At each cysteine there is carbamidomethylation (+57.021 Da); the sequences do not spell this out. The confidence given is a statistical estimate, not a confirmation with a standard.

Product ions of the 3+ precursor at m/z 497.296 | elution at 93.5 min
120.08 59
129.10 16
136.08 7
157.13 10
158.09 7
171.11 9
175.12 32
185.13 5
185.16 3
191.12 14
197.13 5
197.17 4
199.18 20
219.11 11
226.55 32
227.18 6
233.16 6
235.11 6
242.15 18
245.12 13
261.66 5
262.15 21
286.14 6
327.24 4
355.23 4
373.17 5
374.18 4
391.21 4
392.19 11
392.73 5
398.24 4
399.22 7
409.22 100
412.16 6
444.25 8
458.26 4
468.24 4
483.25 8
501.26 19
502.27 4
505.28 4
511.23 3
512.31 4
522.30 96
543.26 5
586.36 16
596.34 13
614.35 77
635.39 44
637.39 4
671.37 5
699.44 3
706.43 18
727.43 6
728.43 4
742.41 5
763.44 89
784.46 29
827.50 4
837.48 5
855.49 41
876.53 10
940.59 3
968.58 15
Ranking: {"KSIDGIIGALIFSR": 0.99}
Elemental formula: C68H116N18O19
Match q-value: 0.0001
Order taken from the database: K1-D4
Matched peaks: 175.12 y(1) | 262.15 y(2) | 409.22 y(3) | 522.30 y(4) | 261.66 y(4)^2+ | 635.39 y(5) | 706.43 y(6) | 763.44 y(7) | 876.53 y(8) | 444.25 b(4) | 501.26 b(5) | 614.35 b(6) | 727.43 b(7) | 784.46 b(8) | 392.73 b(8)^2+ | 855.49 b(9) | 968.58 b(10) | 158.09 y(1)-17 | 245.12 y(2)-17 | 391.21 y(3)-18 | 392.19 y(3)-17 | 505.28 y(4)-17 | 483.25 b(5)-18 | 596.34 b(6)-18 | 837.48 b(9)-18 | 586.36 a(6) | 699.44 a(7) | 157.13 int(AL-28) | 171.11 int(GI) | 185.13 int(AL) | 199.18 int(II-28) | 227.18 int(II) | 235.11 int(FS) | 242.15 int(IGA) | 286.14 int(IDG) | 355.23 int(IIGA) | 373.17 int(SIDG) | 399.22 int(IDGI) | 120.08 immonium F

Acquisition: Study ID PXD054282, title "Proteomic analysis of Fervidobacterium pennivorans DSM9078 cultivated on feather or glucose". The specimen is from Fervidobacterium pennivorans DSM 9078. The sample: strain: DSM 9078; genome: CP003260. Digestion: trypsin. Instrument for these spectra: Orbitrap Exploris 480.